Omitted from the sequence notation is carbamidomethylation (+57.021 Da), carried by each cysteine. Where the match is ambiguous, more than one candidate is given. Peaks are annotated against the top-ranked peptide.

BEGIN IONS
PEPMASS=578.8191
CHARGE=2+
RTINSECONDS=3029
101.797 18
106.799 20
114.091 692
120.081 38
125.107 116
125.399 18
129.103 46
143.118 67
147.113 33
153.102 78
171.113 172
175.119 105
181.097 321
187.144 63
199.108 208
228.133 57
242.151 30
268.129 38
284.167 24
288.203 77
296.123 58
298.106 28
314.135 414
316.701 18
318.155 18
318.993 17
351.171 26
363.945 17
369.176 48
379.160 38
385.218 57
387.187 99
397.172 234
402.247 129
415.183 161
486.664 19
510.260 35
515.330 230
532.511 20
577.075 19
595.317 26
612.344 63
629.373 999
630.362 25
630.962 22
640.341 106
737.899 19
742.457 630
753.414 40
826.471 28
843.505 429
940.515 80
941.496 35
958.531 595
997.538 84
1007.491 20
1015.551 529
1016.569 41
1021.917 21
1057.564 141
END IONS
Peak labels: 175.12 -> y1 | 288.20 -> y2 | 402.25 -> y3 | 515.33 -> y4 | 629.37 -> y5 | 742.46 -> y6 | 843.51 -> y7 | 958.53 -> y8 | 1015.55 -> y9 | 199.11 -> b2 | 314.14 -> b3 | 415.18 -> b4 | 385.22 -> y3-17 | 612.34 -> y5-17 | 826.47 -> y7-17 | 940.52 -> y8-18 | 997.54 -> y9-18 | 181.10 -> b2-18 | 296.12 -> b3-18 | 397.17 -> b4-18 | 510.26 -> b5-18 | 114.09 -> a1 | 171.11 -> a2 | 387.19 -> a4 | 228.13 -> internal LN
ID: [Acetyl]-VGDTLNLNLR (very strong)
PTMs: acetylation on the N-terminus | Monoisotopic mass: 1155.6248 Da | Precursor error: -1.0 ppm | Explained intensity: 83% | Neutral mass: 1155.624 Da | Residues whose order the peaks leave open: none

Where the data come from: The analysed material came from Homo sapiens. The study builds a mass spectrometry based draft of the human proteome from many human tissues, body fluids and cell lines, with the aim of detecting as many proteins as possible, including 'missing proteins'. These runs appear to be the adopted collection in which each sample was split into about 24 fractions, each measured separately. Digested with trypsin. For these spectra the fragmentation method was HCD.